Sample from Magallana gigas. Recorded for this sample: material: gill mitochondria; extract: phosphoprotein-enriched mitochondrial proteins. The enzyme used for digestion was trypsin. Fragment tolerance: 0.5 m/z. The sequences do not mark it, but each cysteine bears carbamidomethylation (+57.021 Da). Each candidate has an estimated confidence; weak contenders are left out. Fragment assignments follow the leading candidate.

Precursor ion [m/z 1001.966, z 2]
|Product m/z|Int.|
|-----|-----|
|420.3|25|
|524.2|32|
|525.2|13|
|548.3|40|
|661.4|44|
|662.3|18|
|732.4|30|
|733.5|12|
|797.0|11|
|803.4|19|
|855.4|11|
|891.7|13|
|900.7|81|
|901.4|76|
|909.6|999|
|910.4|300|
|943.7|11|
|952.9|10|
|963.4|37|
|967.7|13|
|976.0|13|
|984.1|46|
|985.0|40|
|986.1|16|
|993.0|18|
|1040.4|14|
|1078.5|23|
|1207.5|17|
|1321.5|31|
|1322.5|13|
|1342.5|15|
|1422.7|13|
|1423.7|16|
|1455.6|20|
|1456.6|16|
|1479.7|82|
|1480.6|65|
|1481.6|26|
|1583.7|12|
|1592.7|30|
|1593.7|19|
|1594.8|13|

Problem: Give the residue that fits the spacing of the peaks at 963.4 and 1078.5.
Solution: For a gap of 115.1, the match is aspartate (D), with residue mass 115.0.

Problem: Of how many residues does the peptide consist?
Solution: Residue count: 19.

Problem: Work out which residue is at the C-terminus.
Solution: R = arginine.

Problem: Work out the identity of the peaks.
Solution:
420.3,y4
548.3,y5 +Q
661.4,y6 +L
732.4,y7 +A
803.4,y8 +A
963.4,y9 +C
1078.5,y10 +D
1321.5,y12 +NE
1479.7,y14 +GT
1592.7,y15 +I
909.6,y17++ +PQ
524.2,b5
1040.4,b10
1342.5,b13 +CAA
1583.7,b15 +LQ
900.7,y17-H2O++
525.2,b5 isotope
662.3,y6 isotope
733.5,y7 isotope
1322.5,y12 isotope
1480.6,y14 isotope
1593.7,y15 isotope

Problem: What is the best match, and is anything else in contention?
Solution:
1. GQPQIGTNEDCAALQTGSR: 0.99

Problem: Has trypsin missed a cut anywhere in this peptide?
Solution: It has none.